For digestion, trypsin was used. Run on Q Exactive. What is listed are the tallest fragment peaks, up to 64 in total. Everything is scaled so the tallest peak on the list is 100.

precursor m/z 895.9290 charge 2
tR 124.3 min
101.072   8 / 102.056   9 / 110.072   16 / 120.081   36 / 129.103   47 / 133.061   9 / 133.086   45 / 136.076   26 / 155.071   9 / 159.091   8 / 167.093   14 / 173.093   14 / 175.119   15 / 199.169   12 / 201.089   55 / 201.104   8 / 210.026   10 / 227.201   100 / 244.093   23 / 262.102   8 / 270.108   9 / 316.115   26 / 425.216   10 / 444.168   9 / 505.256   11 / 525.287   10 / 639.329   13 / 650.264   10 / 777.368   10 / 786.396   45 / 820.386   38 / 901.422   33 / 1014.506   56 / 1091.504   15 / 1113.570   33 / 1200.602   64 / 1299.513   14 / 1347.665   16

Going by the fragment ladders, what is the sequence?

The neutral mass is 1789.843 Da for the 2+ precursor at m/z 895.9290.

Reading from the C-terminal end, the y series starts at water plus a proton (19.018):
y1 175.119: +156.101 = R
y ion 525.287: +350.168 = residues left unassigned
y ion 639.329: +114.042 = N
y ion 786.396: +147.067 = F
y ion 901.422: +115.026 = D
y ion 1014.506: +113.084 = L/I
y ion 1113.570: +99.064 = V
y ion 1200.602: +87.032 = S
y ion 1347.665: +147.063 = F
Last y ion to MH+: 443.19 = residues left unassigned

Series: b; read from: N-terminus; start: a proton (1.007):
b2 201.089: +200.082 = tentatively A + E, order unknown
b3 316.115: +115.026 = D
b4 444.168: +128.053 = Q

So far the sequence reads [200.082]DQFSVLDFN[350.168]R, with masses in place of the unread parts. L is written for L/I.

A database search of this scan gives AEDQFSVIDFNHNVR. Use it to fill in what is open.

200.082 Da is AE, whose residues add up to 200.080.
350.168 Da is HNV, whose residues add up to 350.170.
Whole peptide: calculated 1789.838 Da, measured 1789.843.

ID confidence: 99%
Matched peaks:
m/z 101.07: imm(Q)
m/z 102.06: imm(E)
m/z 110.07: imm(H)
m/z 120.08: imm(F)
m/z 173.09: a_2
m/z 175.12: y_1
m/z 201.09: b_2
m/z 244.09: DQ internal
m/z 316.12: b_3
m/z 444.17: b_4
m/z 525.29: y_4
m/z 639.33: y_5
m/z 786.40: y_6
m/z 901.42: y_7
m/z 1014.51: y_8
m/z 1113.57: y_9
m/z 1200.60: y_10
m/z 1347.67: y_11